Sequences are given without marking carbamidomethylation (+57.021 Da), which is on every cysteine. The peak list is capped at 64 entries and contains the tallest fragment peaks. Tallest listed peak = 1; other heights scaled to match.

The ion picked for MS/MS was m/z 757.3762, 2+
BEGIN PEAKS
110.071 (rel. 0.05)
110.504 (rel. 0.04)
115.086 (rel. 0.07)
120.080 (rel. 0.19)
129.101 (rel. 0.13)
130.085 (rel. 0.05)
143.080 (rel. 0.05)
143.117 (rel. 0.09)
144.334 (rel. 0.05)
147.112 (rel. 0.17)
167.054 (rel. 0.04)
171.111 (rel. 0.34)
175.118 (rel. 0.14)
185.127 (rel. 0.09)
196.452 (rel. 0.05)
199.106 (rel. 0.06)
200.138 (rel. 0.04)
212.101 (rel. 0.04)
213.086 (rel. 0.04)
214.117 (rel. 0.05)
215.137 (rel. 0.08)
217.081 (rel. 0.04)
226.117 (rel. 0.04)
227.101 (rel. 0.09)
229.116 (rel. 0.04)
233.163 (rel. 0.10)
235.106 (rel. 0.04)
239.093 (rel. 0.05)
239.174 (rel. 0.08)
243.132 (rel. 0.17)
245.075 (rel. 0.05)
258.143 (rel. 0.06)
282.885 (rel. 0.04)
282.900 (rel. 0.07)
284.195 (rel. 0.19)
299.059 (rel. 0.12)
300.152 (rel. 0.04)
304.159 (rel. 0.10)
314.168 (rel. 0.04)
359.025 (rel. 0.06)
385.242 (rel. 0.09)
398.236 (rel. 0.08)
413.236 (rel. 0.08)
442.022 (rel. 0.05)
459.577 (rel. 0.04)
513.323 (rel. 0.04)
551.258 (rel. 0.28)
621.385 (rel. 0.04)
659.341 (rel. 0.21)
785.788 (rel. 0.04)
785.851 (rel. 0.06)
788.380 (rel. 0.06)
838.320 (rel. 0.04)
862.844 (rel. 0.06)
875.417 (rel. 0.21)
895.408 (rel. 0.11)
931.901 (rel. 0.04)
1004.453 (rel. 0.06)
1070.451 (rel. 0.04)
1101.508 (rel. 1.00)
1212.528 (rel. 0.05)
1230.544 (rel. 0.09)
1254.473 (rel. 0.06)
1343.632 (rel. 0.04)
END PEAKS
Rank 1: VALEPESEGVQAER, confident, 99%
Molecular formula: C63H104N18O25; Cleavages seen: 9 of 13; Measured neutral mass: 1512.738 Da
Ions assigned: y10 (1101.51); b2 (171.11); y10^2 (551.26); y8 (875.42); y6 (659.34); b3 (284.20); int(LE) (243.13); y1 (175.12); y2 (304.16); int(EP) (227.10); a4 (385.24); a2 (143.12); int(AL) (185.13); y11 (1230.54); b4 (413.24); int(LE-CO) (215.14); y7 (788.38); int(EP-CO) (199.11); y9 (1004.45); y11-H2O (1212.53); int(ES) (217.08); y12 (1343.63); int(ALE) (314.17)

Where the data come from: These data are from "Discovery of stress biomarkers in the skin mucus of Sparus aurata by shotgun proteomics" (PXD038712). Organism: Sparus aurata. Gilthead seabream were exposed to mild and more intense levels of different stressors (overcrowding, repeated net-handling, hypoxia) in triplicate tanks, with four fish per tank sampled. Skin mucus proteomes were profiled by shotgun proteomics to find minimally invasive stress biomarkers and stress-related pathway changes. Sample conditions: material: skin mucus; treatment: hypoxia. Proteins were digested with trypsin. Measured on Q Exactive.